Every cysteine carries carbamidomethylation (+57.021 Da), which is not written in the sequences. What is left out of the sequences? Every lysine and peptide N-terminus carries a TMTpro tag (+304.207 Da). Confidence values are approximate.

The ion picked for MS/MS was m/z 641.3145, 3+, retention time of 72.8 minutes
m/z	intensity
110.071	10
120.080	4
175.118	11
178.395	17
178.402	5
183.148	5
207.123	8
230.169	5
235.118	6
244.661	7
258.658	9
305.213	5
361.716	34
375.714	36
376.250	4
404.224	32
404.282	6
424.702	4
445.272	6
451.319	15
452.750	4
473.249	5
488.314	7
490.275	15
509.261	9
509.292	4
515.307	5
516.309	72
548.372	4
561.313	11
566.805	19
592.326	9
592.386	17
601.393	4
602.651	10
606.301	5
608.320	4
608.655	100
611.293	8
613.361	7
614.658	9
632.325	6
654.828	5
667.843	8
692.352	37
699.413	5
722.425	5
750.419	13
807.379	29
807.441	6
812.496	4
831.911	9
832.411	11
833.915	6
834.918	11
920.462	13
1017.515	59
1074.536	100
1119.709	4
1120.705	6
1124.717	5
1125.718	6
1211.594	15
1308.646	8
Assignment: AS(+79.97)APHGPLDMAPFAR
Match probability: 99%
Modifications: phosphorylation on S2; Molecular formula: C76[13C]7H130N21[15N]2O25PS; Calculated monoisotopic mass: 1920.9242 Da; Explained intensity: 73%; Backbone bonds with an ion: 11 of 14; Taxon: Homo sapiens; Order not shown by the fragments: S2-A3, P12-A14
Assigned peaks: 175.118 = y1 | 490.275 = y4 | 561.313 = y5 | 692.352 = y6 | 807.379 = y7 | 920.462 = y8 | 1017.515 = y9 | 509.261 = y9++ | 1074.536 = y10 | 1211.594 = y11 | 606.301 = y11++ | 1308.646 = y12 | 654.828 = y12++ | 376.250 = b1 | 424.702 = b5++ | 473.249 = y4-NH3 | 445.272 = b2-H3PO4 | 516.309 = b3-H3PO4 | 613.361 = b4-H3PO4 | 750.419 = b5-H3PO4 | 375.714 = b5-H3PO4++ | 807.441 = b6-H3PO4 | 404.224 = b6-H3PO4++ | 452.750 = b7-H3PO4++ | 509.292 = b8-H3PO4++ | 566.805 = b9-H3PO4++ | 632.325 = b10-H3PO4++ | 667.843 = b11-H3PO4++ | 608.655 = parent-H3PO4+++ | 207.123 = int PH-CO | 235.118 = int PH | 110.071 = imm H | 120.080 = imm F | 305.213 = cleaved tag

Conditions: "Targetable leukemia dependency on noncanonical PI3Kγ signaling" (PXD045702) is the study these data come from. The sample is from Homo sapiens. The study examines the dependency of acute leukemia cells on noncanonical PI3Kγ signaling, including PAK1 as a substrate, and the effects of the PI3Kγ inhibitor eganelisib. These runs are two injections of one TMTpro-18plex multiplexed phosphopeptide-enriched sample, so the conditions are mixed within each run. Urea lysis, reduction/alkylation, LysC/trypsin digestion, TMTpro-18plex labelling, Fe-NTA phosphopeptide enrichment (mini-phos), StageTip desalting; nanoLC on Accucore C18 column, Orbitrap Fusion Lumos with FAIMSpro, high-resolution MS2. The enzyme used for digestion was trypsin. The fragmentation method was HCD, and the measurements were made on Orbitrap Fusion Lumos.